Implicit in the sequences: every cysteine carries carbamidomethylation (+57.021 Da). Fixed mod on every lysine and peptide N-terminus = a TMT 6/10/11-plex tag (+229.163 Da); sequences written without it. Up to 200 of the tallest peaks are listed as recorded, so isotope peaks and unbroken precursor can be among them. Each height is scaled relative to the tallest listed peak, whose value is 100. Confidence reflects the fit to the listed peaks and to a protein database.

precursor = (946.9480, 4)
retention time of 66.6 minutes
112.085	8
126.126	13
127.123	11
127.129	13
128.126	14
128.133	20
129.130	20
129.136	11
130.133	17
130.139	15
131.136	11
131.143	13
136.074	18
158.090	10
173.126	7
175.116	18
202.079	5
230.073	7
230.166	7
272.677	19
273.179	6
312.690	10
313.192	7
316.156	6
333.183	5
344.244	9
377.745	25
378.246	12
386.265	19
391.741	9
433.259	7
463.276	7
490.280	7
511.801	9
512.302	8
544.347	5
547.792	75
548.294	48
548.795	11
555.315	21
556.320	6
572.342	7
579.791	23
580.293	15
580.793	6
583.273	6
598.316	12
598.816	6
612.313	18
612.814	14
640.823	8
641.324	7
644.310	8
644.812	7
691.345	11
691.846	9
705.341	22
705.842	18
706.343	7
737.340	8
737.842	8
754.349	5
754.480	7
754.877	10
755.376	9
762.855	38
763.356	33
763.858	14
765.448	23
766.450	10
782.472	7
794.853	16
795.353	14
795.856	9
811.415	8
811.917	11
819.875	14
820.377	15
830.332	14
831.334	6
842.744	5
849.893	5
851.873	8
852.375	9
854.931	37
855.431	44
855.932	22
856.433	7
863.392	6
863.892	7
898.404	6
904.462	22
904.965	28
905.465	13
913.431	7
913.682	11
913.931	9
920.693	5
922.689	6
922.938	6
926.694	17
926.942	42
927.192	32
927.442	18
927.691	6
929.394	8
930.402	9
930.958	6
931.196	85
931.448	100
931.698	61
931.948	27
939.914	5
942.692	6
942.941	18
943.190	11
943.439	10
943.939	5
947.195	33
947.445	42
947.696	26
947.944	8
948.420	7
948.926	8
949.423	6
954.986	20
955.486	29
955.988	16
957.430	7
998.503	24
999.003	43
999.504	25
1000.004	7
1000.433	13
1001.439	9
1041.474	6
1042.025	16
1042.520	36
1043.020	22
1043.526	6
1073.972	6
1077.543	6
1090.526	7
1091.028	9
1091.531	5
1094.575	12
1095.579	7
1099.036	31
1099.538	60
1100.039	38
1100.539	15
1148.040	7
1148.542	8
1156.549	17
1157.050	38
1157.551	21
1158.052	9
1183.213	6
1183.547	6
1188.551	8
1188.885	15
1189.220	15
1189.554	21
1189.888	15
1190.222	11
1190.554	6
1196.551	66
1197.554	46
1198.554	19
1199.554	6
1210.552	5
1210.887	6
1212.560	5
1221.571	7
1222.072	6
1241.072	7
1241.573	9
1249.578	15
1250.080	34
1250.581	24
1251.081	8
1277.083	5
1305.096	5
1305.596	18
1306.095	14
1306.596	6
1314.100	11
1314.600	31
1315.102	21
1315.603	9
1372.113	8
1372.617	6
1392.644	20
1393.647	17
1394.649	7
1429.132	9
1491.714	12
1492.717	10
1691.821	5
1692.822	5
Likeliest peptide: RWPLM[Oxidation]NDEGEDNSSTVSIVGRPVAVSCSYTGR
Confidence in the match: 99%
Close rivals: n/a
Calculated monoisotopic mass: 3783.8148 Da; Precursor mass error: -13.7 ppm; Intensity explained: 59%; Neutral mass: 3783.763 Da; Residues the ladder does not order: P3-L4, M5-D7, G9-E10, G20-R21, P22-V23, S26-C27, S28-Y29, T30-G31
Peak annotations: R-17 immonium (112.085), reporter (126.126), reporter (127.123), reporter (127.129), reporter (128.126), reporter (128.133), reporter (129.130), reporter (129.136), reporter (130.133), reporter (130.139), reporter (131.136), reporter (131.143), Y immonium (136.074), y1-17 (158.090), y1 (175.116), cleaved tag (230.166), int VGR (313.192), y3-17 (316.156), y3 (333.183), b1 (386.265), b4^2 (391.741), a2 (544.347), b2-17 (555.315), b2-17+i (556.320), b2 (572.342), b7^2 (579.791), b7^2+i (580.293), b7^2+2i (580.793), y5 (583.273), b8^2 (644.310), b8^2+i (644.812), y13^2 (705.341), y13^2+i (705.842), y13^2+2i (706.343), b10^2 (737.340), b10^2+i (737.842), a4 (754.480), y14^2 (754.877), y14^2+i (755.376), b4-17 (765.448), b4-17+i (766.450), b4 (782.472), b11^2 (794.853), b11^2+i (795.353), b11^2+2i (795.856), y15^2 (811.415), y15^2+i (811.917), y7 (830.332), y7+i (831.334), b12^2 (851.873), b12^2+i (852.375), y16^2 (854.931), y16^2+i (855.431), y16^2+2i (855.932), y16^2+3i (856.433), y17^2 (904.462), y17^2+i (904.965), y17^2+2i (905.465), y8 (929.394), y8+i (930.402), precursor-17^4 (942.692), precursor-17^4+i (942.941), precursor-17^4+2i (943.190), precursor-17^4+3i (943.439), y18^2 (954.986), y18^2+i (955.486), y18^2+2i (955.988), y19^2 (998.503), y19^2+i (999.003), y19^2+2i (999.504), y19^2+3i (1000.004), y9 (1000.433), y9+i (1001.439), y20^2 (1042.025), y20^2+i (1042.520), y20^2+2i (1043.020), y20^2+3i (1043.526), b17-17^2 (1073.972), y21-17^2 (1090.526), y21-17^2+i (1091.028), y21-17^2+2i (1091.531), b7-64 (1094.575), b7-64+i (1095.579), y21^2 (1099.036), y21^2+i (1099.538), y21^2+2i (1100.039), y21^2+3i (1100.539), y22-17^2 (1148.040), y22-17^2+i (1148.542), y22^2 (1156.549), y22^2+i (1157.050), y22^2+2i (1157.551), y22^2+3i (1158.052), b19^2 (1188.551), y11 (1196.551), y11+i (1197.554), y11+2i (1198.554), y11+3i (1199.554), y23-17^2 (1212.560), y24-17^2 (1241.072), y24-17^2+i (1241.573), y24^2 (1249.578), y24^2+i (1250.080), y24^2+2i (1250.581), y24^2+3i (1251.081), y25-18^2 (1305.096), y25-17^2 (1305.596), y25-17^2+i (1306.095), y25-17^2+2i (1306.596), y25^2 (1314.100), y25^2+i (1314.600), y25^2+2i (1315.102), y25^2+3i (1315.603), y13-17 (1392.644), y13-17+i (1393.647), y13-17+2i (1394.649), y14-17 (1491.714), y14-17+i (1492.717), y16-17 (1691.821), y16-17+i (1692.822)

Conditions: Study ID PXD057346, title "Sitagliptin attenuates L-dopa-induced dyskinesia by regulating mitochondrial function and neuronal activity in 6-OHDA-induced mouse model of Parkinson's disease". Source organism: Mus musculus. Sample details: run type: fraction series; material: striatum; mixed conditions: vehicle + L-dopa and sitagliptin + L-dopa; fraction: fraction 09. Protein digestion was performed with trypsin. Data were collected with HCD fragmentation on Orbitrap Exploris 240.